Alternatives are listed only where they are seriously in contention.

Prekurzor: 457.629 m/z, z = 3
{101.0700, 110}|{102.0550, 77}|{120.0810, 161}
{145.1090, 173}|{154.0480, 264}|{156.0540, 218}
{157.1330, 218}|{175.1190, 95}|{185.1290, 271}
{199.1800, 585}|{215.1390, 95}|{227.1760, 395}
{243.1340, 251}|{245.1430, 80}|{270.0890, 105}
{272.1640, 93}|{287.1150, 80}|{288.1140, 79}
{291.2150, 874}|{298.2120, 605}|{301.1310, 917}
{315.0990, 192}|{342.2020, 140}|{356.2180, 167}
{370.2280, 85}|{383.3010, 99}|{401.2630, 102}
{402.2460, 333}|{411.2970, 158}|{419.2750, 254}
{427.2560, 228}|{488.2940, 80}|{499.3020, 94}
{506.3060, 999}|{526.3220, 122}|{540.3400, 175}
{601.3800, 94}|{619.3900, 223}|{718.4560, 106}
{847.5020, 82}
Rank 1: LIALLEVLSQK[+144.1021]
Chance of being right: 99%
Other contenders: none close
Chemical formula: C61[13C]3H115N14[15N]O17 | Residues the ladder does not order: none
Matched peaks: 506.3060 -> y3+ | 291.2150 -> y1+ | 298.2120 -> b3+ | 199.1800 -> a2+ | 227.1760 -> b2+ | 402.2460 -> y2-NH3+ | 185.1290 -> internal-IA | 419.2750 -> y2+ | 243.1340 -> internal-LE | 427.2560 -> internal-ALLE | 619.3900 -> y4+ | 157.1330 -> internal-IA-CO | 145.1090 -> cleaved tag | 356.2180 -> internal-LLE | 411.2970 -> b4+ | 342.2020 -> internal-LEV | 101.0700 -> immonium Q | 718.4560 -> y5+ | 401.2630 -> y2-H2O+ | 383.3010 -> a4+ | 215.1390 -> internal-LE-CO | 601.3800 -> y4-H2O+ | 847.5020 -> y6+ | 488.2940 -> y3-H2O+ | 245.1430 -> y3-NH3++ | 102.0550 -> immonium E

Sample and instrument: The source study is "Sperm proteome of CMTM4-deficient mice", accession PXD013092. This sample is of Mus musculus origin. Conditions of this sample: material: sperm; itraq mix: Cmtm4 knockout and wild type. The digesting enzyme was trypsin. Instrument used: Q Exactive.